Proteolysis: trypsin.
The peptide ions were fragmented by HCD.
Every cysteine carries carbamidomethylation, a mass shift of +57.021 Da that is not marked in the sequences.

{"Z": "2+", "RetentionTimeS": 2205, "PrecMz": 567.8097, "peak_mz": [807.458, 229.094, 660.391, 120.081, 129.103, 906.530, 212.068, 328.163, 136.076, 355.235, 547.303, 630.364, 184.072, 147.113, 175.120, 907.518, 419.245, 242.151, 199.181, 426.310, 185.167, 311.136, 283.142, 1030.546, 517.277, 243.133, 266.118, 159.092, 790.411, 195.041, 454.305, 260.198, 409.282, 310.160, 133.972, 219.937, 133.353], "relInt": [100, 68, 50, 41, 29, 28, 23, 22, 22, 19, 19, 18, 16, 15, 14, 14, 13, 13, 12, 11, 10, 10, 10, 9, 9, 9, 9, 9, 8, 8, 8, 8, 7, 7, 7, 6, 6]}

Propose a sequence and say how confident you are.
NNVFLQMLR
How sure: 99%
Other contenders: none close

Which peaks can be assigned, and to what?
{"120.08": "imm. F", "175.12": "y1", "212.07": "b2-NH3", "229.09": "b2", "242.15": "int(LQ)", "311.14": "b3-NH3", "328.16": "b3", "419.25": "y3", "547.30": "y4", "660.39": "y5", "807.46": "y6", "906.53": "y7"}

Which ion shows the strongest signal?
The identity of the m/z 807.458 peak is y6: the last 6 residues (FLQMLR), charge 1+.

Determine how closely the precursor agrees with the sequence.
The calculated m/z equals 567.8081; accordingly, the error equals +2.9 ppm.

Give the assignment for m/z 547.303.
The ion y4 gives the peak at m/z 547.303; it corresponds to the last 4 residues (QMLR), charge 1+.

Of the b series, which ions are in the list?
b2 and b3.